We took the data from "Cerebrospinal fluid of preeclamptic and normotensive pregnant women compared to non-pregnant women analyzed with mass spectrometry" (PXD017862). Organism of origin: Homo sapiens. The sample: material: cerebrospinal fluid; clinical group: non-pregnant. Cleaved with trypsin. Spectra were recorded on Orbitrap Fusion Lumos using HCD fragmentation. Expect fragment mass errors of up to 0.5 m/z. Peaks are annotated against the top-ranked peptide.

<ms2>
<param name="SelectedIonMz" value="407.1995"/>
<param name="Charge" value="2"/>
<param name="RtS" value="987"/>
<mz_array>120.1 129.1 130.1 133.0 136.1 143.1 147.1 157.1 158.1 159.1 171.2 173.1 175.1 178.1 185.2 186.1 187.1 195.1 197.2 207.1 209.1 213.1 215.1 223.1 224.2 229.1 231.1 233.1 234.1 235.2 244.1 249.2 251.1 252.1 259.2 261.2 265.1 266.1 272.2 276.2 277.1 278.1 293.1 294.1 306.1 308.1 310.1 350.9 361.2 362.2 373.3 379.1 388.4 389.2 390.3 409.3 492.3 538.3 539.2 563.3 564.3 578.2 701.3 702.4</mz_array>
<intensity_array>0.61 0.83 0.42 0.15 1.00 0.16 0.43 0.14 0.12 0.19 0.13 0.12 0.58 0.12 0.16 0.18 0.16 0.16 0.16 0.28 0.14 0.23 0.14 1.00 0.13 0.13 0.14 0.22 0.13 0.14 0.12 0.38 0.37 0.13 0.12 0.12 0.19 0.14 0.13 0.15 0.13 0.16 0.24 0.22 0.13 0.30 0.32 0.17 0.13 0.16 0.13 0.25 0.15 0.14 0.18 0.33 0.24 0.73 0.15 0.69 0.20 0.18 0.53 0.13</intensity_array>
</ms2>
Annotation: y1 = 175.1, y2 = 276.2, y3 = 379.1, y4 = 492.3, y5 = 563.3, b2 = 251.1, b5 = 538.3, y1-H2O = 157.1, y2-NH3 = 259.2, y3-H2O = 361.2, y3-NH3 = 362.2, b2-H2O = 233.1, a2 = 223.1, imm(Y) = 136.1, b5 M+1 = 539.2, y5 M+1 = 564.3
Assignment: SYALCTR
Confidence in the match: 0.99
Also possible: none close
Monoisotopic mass: 812.3851 Da | Precursor error: -0.8 ppm | Backbone bonds with an ion: 5 of 6 | Measured neutral mass: 812.384 Da | Order not shown by the fragments: S1-Y2